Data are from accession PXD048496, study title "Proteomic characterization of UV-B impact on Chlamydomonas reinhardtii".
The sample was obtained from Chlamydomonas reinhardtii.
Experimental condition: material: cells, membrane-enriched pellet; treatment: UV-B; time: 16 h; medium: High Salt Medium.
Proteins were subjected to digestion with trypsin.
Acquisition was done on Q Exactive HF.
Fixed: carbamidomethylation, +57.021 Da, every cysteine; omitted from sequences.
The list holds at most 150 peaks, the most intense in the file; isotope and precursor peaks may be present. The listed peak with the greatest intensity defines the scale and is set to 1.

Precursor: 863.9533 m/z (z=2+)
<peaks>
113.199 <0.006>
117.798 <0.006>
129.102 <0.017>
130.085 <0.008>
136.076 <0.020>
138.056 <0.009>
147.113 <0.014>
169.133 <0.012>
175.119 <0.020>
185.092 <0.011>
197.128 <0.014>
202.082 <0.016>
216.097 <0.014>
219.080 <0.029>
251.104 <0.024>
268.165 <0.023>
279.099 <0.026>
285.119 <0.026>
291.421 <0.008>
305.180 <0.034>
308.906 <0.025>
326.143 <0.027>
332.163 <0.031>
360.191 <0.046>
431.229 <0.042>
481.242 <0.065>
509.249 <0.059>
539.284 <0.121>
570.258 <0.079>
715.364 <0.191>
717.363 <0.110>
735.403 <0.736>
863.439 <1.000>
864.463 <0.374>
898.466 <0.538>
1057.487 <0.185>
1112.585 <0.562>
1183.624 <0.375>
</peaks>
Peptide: AASNTVATIYPVYASAK
Match confidence: 90%
Monoisotopic mass: 1725.8938 Da
Precursor error: -1.0 ppm
Bonds covered: 7 of 16
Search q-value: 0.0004
Protein: HVA22-like protein (CHLRE_17g696850v5, A0A2K3CNN3)
Location: 67-83
Observed mass: 1725.892 Da
Peak annotations: y1 147.113; y3 305.180; y5 539.284; y7 735.403; y8 898.466; y10 1112.585; y11 1183.624; y1-H2O 129.102; y1-NH3 130.085; b4-H2O 326.143; internal PV-CO 169.133; internal PV 197.128; internal SN 202.082; internal NT 216.097; internal YPV 360.191; internal PVYA 431.229; imm Y 136.076